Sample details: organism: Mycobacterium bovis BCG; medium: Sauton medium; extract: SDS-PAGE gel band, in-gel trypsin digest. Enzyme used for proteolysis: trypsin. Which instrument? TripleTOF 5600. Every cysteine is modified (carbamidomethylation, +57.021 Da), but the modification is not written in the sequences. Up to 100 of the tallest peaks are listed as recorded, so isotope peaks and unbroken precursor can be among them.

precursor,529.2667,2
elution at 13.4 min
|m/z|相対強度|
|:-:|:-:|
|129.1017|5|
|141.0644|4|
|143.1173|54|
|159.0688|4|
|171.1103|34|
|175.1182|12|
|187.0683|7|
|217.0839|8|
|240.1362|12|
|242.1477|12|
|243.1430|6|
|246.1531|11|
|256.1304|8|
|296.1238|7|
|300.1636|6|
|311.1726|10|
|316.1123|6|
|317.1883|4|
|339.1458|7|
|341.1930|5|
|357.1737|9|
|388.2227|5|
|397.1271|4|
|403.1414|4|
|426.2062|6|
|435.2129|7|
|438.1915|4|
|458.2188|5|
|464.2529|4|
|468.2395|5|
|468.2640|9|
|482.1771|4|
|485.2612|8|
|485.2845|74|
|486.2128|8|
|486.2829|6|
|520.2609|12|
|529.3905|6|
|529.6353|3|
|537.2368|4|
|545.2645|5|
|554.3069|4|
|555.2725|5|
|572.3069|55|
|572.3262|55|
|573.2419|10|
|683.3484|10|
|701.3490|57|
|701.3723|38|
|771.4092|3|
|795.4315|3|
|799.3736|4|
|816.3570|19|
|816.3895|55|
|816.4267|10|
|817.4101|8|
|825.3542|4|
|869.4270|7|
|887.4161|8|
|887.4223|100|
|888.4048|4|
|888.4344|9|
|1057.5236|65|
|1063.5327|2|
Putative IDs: {"GIADESPAAAR": "99%"}
Modifications: none
Chemical formula: C43H72N14O17
Monoisotopic mass: 1056.5200 Da
Intensity explained: 73%
Stretches of unproven order: G1-I2
Assigned peaks: y1 at 175.1182, y2 at 246.1531, y3 at 317.1883, y4 at 388.2227, y5 at 485.2845, y5^2 at 243.1430, y6 at 572.3069, y7 at 701.3490, y8 at 816.3895, y9 at 887.4223, b2 at 171.1103, b3 at 242.1477, b4 at 357.1737, b5 at 486.2128, b6 at 573.2419, y3-17 at 300.1636, y6-18 at 554.3069, y6-17 at 555.2725, y7-18 at 683.3484, y9-18^2 at 435.2129, a2 at 143.1173, a5 at 458.2188, precursor-18^2 at 520.2609, precursor at 1057.5236, int(AD) at 187.0683, int(ES) at 217.0839, int(PAA) at 240.1362, int(SPA) at 256.1304, int(PAAA) at 311.1726, int(ADE) at 316.1123, int(ADES) at 403.1414, y5 M+1 at 486.2829, y9 M+1 at 888.4344